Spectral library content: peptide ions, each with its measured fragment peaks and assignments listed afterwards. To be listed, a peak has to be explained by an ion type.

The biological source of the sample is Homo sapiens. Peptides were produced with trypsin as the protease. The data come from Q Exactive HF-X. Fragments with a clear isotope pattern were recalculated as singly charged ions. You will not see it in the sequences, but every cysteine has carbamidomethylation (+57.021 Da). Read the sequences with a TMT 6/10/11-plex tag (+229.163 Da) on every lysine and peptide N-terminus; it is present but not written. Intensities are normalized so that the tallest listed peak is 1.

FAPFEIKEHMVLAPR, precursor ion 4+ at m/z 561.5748
* 102.055:0.58 imm. E
* 110.072:0.85 imm. H
* 120.081:0.91 imm. F
* 175.119:0.23 y1
* 230.171:0.97 whole tag
* 255.146:0.44 y2-NH3
* 272.172:0.15 y2
* 343.210:0.13 y3
* 377.240:0.30 b1
* 448.277:1.00 b2
* 456.294:0.43 y4
* 545.329:0.16 b3
* 555.363:0.54 y5
* 600.394:0.17 EIK internal
* 686.404:0.46 y6
* 692.399:0.27 b4
* 821.442:0.33 b5
* 823.462:0.14 y7
* 1291.785:0.50 b7
* 1392.834:0.32 a8
* 1420.830:0.98 b8
* 1529.892:0.25 a9
* 1551.900:0.18 y11
* 1557.888:0.27 b9
How sure: 0.99

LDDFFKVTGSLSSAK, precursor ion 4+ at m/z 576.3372
* 120.081:0.46 imm. F
* 159.077:0.05 TG internal
* 173.129:0.05 VT-CO internal
* 201.124:0.05 VT internal
* 230.171:0.53 whole tag
* 343.255:0.06 b1
* 376.277:0.49 y1
* 447.314:0.38 y2
* 458.282:0.09 b2
* 505.336:0.04 FK internal
* 534.346:0.32 y3
* 573.310:0.36 b3
* 603.368:0.04 y4-H2O
* 621.378:0.35 y4
* 720.379:0.22 b4
* 1196.711:0.18 a6
* 1224.706:1.00 b6
* 1295.780:0.14 a7
* 1323.775:0.28 b7
* 1406.811:0.03 b8-H2O
* 1424.823:0.15 b8
* 1481.845:0.21 b9
* 1540.882:0.23 a10
* 1550.866:0.28 b10-H2O
* 1568.877:0.19 b10
How sure: 0.99

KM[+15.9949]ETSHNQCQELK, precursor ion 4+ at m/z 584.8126
* 101.071:0.13 imm. Q
* 110.071:0.83 imm. H
* 133.043:0.09 imm. C(cam)
* 230.171:1.00 whole tag
* 376.277:0.67 y1
* 489.361:0.43 y2
* 559.435:0.20 a1
* 587.430:0.08 b1
* 600.394:0.09 y3-H2O
* 618.404:0.26 y3
* 729.436:0.15 y4-NH3
* 746.464:0.10 y4
* 799.508:0.12 b3-CH4SO
* 900.557:0.23 b4-CH4SO
* 964.557:0.12 b4
* 987.590:0.64 b5-CH4SO
* 1023.593:0.12 a5
* 1051.588:0.32 b5
* 1124.650:0.31 b6-CH4SO
* 1160.652:0.34 a6
* 1188.647:0.18 b6
* 1238.690:0.53 b7-CH4SO
* 1302.689:0.18 b7
* 1366.750:0.12 b8-CH4SO
How sure: 0.99